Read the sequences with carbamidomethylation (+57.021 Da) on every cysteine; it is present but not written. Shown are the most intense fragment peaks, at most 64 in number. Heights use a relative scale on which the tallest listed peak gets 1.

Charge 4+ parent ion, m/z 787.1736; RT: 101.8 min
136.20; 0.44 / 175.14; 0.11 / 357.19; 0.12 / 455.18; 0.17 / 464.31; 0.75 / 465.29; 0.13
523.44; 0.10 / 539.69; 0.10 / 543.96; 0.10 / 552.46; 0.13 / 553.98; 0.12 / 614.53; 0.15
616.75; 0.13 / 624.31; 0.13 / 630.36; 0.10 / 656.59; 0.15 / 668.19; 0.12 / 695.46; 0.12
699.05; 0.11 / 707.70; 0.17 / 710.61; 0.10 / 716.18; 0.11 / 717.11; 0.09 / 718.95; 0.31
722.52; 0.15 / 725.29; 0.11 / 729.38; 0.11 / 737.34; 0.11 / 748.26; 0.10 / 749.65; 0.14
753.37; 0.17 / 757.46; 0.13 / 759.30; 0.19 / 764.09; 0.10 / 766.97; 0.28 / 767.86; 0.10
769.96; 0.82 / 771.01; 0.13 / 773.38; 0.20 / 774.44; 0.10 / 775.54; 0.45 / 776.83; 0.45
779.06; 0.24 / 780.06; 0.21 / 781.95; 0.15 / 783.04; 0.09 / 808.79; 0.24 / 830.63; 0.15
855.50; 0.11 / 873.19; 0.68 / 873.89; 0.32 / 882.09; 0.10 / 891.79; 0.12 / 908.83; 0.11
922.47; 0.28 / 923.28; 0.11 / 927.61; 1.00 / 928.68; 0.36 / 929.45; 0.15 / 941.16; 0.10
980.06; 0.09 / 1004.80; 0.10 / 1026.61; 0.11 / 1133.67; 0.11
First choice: LAWQLGGEHVPAEVGAEVLYVPASAAELIR (90%)
Formula: C144H225N37O42
Monoisotopic mass: 3144.6608 Da
Precursor mass error: +1.4 ppm
Share of listed intensity explained: 38%
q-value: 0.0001
From protein: Urease accessory protein UreE (ureE, A0A1S1P7K5)
Taxon: Methylorubrum extorquens
Observed mass: 3144.665 Da
Order taken from the database: L1-E8, H9-A12, E13-G15, L19-Y20, S24-I29
What each peak is:
175.14 y1+
759.30 y7+
830.63 y8+
927.61 y9+
464.31 y9++
1026.61 y10+
855.50 b8+
630.36 b12++
773.38 b15++
808.79 b16++
873.19 b17++
922.47 b18++
764.09 b15-H2O++
136.20 imm(Y)
928.68 y9+ iso1

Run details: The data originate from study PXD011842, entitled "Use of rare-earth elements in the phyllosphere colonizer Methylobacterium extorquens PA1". Species of origin: Methylorubrum extorquens PA1. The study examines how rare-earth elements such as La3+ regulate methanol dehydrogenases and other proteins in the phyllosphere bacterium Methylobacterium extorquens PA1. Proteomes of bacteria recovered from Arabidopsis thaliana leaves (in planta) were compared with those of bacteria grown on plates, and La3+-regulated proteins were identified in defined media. Conditions of this sample: strain: PA1; material: bacterial cells; setting: in planta (Arabidopsis thaliana phyllosphere). The proteins underwent trypsin digestion. Acquisition: HCD on Orbitrap Fusion. MS2 resolution: low (0.5 m/z tolerance).